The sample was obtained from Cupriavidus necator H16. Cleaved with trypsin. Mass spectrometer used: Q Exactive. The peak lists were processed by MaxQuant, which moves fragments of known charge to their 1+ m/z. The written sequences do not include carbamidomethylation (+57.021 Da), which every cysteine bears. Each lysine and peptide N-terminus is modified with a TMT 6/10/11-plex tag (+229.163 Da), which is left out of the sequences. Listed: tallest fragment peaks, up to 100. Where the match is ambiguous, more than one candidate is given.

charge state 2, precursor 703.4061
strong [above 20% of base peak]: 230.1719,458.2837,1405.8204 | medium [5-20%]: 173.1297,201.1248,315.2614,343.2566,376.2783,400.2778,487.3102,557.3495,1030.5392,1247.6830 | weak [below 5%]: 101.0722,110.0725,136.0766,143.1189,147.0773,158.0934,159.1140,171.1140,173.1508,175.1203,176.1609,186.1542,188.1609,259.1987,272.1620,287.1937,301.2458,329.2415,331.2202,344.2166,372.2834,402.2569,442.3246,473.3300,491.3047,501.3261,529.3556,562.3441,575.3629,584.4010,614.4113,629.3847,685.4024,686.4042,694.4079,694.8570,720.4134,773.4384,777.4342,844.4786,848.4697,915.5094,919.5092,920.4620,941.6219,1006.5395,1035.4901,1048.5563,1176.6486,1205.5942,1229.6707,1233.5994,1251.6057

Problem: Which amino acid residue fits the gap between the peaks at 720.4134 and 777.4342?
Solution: Subtraction gives 57.0208, which matches the residue mass of glycine (G) (57.0215).

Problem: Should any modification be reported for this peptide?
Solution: Modifications to report: none.

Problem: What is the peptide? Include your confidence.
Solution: GLSAAGSAADK
Certainty: almost certain

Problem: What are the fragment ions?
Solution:
mz,ion
1405.8204,p
230.1719,tag ion
376.2783,y1
1030.5392,b10
400.2778,b2
487.3102,b3
287.1937,b1
686.4042,b6
777.4342,y6
629.3847,b5
372.2834,a2
848.4697,y7
844.4786,b8
1006.5395,y9
773.4384,b7
562.3441,y3
491.3047,y2
694.4079,p-H2O 2+
915.5094,b9
720.4134,y5
919.5092,y8
259.1987,a1